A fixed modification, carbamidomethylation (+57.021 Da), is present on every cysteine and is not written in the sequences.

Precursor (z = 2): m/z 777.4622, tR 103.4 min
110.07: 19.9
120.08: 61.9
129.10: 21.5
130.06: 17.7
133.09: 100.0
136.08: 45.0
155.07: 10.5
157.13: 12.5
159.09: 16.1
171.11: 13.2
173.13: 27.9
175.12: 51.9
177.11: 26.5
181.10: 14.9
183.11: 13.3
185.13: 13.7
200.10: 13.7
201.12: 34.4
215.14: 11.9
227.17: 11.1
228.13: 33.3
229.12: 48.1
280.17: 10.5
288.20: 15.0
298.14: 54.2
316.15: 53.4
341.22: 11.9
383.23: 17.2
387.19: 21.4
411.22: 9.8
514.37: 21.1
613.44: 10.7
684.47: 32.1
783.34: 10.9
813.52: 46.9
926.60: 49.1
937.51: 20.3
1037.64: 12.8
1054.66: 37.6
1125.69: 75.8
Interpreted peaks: 175.12 [y(1)+]; 288.20 [y(2)+]; 514.37 [y(4)+]; 613.44 [y(5)+]; 684.47 [y(6)+]; 813.52 [y(7)+]; 926.60 [y(8)+]; 1054.66 [y(9)+]; 1125.69 [y(10)+]; 229.12 [b(2)+]; 316.15 [b(3)+]; 1037.64 [y(9)-NH3+]; 298.14 [b(3)-H2O+]; 411.22 [b(4)-H2O+]; 201.12 [a(2)+]; 157.13 [internal-IA-CO]; 171.11 [internal-AV]; 185.13 [internal-IA]; 200.10 [internal-AQ]; 227.17 [internal-LL]; 387.19 [internal-DSIA]
Best hit: IDSIAQLEAVLLLR - secure
Mods: none | Elemental formula: C70H124N18O21 | Theoretical neutral mass: 1552.9188 Da | Bonds covered: 11 of 13 | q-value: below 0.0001 | Protein's organism: Nitrospira moscoviensis | Observed mass: 1552.910 Da | Order not fixed by the main ion series: I1-D2

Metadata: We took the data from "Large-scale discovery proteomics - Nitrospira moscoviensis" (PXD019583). The sample under study is from Nitrospira moscoviensis. The sample: run type: fraction series; strain: M-1; genome: NZ_CP011801.1; material: cells; medium: NOB mineral salts medium with nitrite; setting: membrane bioreactor, steady state; extract: soluble protein fraction, high pH reversed-phase fractionated; fraction: high pH fraction 8. Proteins were proteolysed with trypsin. Data acquired on Q Exactive.